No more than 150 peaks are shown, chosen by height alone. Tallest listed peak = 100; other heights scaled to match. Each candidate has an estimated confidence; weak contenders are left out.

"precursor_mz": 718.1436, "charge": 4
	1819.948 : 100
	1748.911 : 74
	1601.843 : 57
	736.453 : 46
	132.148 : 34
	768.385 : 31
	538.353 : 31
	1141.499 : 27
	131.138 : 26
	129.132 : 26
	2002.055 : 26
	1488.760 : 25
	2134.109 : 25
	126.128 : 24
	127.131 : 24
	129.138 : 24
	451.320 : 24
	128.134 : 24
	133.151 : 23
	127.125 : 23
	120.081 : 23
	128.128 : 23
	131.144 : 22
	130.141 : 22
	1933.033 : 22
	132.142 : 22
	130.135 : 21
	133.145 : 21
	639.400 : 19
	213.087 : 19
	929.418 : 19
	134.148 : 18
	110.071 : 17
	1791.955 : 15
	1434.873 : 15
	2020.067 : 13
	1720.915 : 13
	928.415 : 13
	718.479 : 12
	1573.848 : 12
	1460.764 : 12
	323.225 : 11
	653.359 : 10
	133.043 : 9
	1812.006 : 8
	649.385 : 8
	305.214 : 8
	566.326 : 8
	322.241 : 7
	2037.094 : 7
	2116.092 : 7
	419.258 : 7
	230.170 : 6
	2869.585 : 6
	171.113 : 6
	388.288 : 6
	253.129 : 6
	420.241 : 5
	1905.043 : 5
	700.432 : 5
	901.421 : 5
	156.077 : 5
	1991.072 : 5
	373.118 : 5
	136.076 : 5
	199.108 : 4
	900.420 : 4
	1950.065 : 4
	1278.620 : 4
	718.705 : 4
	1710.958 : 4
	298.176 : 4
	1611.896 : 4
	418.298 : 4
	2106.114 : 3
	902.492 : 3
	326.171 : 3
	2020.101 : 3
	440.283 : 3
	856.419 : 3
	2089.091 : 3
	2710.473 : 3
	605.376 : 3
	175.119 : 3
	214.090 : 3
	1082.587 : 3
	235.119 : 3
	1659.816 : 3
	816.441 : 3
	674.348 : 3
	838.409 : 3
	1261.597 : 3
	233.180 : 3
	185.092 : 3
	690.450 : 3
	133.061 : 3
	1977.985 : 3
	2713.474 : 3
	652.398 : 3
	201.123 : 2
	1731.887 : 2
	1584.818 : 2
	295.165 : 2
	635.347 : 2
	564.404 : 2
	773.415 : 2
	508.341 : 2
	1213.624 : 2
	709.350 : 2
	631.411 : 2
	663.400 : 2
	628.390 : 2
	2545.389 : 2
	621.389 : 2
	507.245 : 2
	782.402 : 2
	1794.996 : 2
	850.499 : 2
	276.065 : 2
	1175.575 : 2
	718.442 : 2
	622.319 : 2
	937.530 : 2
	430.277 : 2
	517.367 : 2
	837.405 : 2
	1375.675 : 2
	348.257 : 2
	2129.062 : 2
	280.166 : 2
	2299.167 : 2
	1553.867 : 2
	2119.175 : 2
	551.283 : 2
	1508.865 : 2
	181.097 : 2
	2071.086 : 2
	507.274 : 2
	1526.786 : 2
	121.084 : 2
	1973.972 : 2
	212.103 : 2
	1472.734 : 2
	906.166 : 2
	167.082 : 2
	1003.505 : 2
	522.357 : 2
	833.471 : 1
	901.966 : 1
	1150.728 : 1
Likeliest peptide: (+304.21)-DMASFHERPIIFALSNPTSK(+304.21)
Posterior probability: 99%
Elemental formula: C117[13C]14H207N29[15N]4O36S; Mass error: -0.0 ppm; Intensity explained: 71%; Cleavages seen: 17 of 19; Observed mass: 2868.545 Da
Peak assignments:
ion	m/z
H immonium	110.07
F immonium	120.08
F immonium isotope	121.08
tag reporter	126.13
tag reporter	127.13
tag reporter	127.13
tag reporter	128.13
tag reporter	128.13
tag reporter	129.13
tag reporter	129.14
tag reporter	130.14
tag reporter	130.14
tag reporter	131.14
tag reporter	131.14
tag reporter	132.14
tag reporter	132.15
tag reporter	133.15
tag reporter	133.15
tag reporter	134.15
int PT-CO	171.11
int PT-H2O	181.10
int PT	199.11
int LS	201.12
int NP	212.10
whole tag	305.21
b1	420.24
y1	451.32
y2	538.35
b2	551.28
y3-H2O	621.39
b3	622.32
y3	639.40
b4	709.35
y4-H2O	718.44
y4	736.45
y5-NH3	833.47
b5-H2O	838.41
y5	850.50
b5	856.42
b13-NH3^2	901.97
y6	937.53
b8-NH3	1261.60
b8	1278.62
b9	1375.68
a10	1460.76
b10	1488.76
a11	1573.85
b11-NH3	1584.82
b11	1601.84
a12	1720.92
b12-NH3	1731.89
b12	1748.91
a13	1791.96
b13	1819.95
a14	1905.04
b14	1933.03
b15-H2O	2002.06
b15	2020.07
a16	2106.11
b16-H2O	2116.09
b16	2134.11
Likely co-fragmented peptide: (+304.21)-NFSDC(+57.02)PDIY/2 at m/z 717.83, with y2 295.17, y4 507.25, b2 566.33, b3 653.36, b4 768.39, b5 928.42

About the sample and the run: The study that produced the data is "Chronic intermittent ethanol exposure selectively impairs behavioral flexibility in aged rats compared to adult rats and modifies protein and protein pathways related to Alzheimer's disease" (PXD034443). The sample is from Rattus norvegicus. Protease for the digest: trypsin. The mass spectrometer was Q Exactive HF.